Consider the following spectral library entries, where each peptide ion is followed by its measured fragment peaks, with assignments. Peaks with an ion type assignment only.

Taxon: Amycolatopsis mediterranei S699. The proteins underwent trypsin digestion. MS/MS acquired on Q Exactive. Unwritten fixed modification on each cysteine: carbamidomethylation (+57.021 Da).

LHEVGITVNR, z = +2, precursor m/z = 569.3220
86.10	213	imm(L/I)
110.07	360	imm(H)
175.12	89	y1
223.16	287	a2
251.15	963	b2
267.11	96	internal HE
380.19	438	b3
489.28	76	y4
512.78	361	y9^2
602.36	50	y5
659.38	488	y6
758.45	747	y7
869.48	63	y8-H2O
887.49	999	y8
Estimated probability: 0.99

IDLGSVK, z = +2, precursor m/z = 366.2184
72.08	49	imm(V)
84.08	21	imm(K-NH3)
86.10	999	imm(L/I)
129.10	47	y1-H2O
130.09	19	y1-NH3
147.11	60	y1
201.12	97	a2
229.12	85	b2
240.13	14	internal LGS-H2O
246.18	42	y2
258.15	19	internal LGS
286.14	14	internal DLG
333.21	22	y3
372.22	15	y4-H2O
373.17	27	internal DLGS
390.23	81	y4
503.32	167	y5
600.34	27	y6-H2O
618.34	211	y6
Estimated probability: 0.99

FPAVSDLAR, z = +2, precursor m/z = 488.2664
70.07	999	imm(P)
72.08	115	imm(V)
86.10	406	imm(L/I)
120.08	523	imm(F)
141.10	249	internal PA-CO
169.10	450	internal PA
175.12	251	y1
217.13	322	a2
245.13	241	b2
268.16	131	internal PAV
316.16	135	b3
359.24	225	y3
414.73	581	y8^2
474.27	96	y4
561.30	564	y5
660.37	543	y6
731.40	920	y7
828.46	216	y8
Estimated probability: 0.99